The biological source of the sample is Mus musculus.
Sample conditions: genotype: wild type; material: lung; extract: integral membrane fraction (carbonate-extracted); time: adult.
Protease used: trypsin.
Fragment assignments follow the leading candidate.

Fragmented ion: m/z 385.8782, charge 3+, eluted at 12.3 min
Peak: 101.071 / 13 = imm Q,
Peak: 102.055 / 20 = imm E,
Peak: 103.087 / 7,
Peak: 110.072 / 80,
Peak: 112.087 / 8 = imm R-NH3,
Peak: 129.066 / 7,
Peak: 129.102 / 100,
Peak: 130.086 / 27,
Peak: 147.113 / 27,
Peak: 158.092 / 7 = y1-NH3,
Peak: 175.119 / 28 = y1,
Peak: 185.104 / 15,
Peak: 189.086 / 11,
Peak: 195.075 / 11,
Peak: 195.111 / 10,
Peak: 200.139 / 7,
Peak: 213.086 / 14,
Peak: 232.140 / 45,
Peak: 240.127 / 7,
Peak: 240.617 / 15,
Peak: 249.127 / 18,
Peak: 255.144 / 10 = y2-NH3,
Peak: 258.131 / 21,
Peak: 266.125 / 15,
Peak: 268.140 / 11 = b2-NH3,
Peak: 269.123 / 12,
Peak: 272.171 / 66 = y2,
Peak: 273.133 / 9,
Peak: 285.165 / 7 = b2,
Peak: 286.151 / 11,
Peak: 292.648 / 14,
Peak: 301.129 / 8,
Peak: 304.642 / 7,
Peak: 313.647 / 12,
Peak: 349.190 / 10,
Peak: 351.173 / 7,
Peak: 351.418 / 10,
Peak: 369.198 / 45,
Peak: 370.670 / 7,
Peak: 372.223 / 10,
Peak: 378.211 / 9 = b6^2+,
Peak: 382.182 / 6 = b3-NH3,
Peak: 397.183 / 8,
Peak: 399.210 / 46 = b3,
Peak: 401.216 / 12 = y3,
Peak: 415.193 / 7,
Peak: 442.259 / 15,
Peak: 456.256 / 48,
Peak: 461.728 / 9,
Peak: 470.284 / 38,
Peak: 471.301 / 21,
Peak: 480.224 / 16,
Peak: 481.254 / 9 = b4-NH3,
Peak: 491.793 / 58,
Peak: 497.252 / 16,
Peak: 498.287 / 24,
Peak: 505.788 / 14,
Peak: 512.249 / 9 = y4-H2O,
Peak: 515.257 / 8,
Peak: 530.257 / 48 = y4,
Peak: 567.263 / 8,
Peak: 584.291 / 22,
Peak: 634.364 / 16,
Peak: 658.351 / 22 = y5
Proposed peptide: RQNVKEEPR
Conf.: 0.99
Theoretical neutral mass: 1154.6156 Da; Error: -2.5 ppm; Backbone bonds with an ion: 7 of 8; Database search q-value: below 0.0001; Organism: Mus musculus; Neutral mass: 1154.613 Da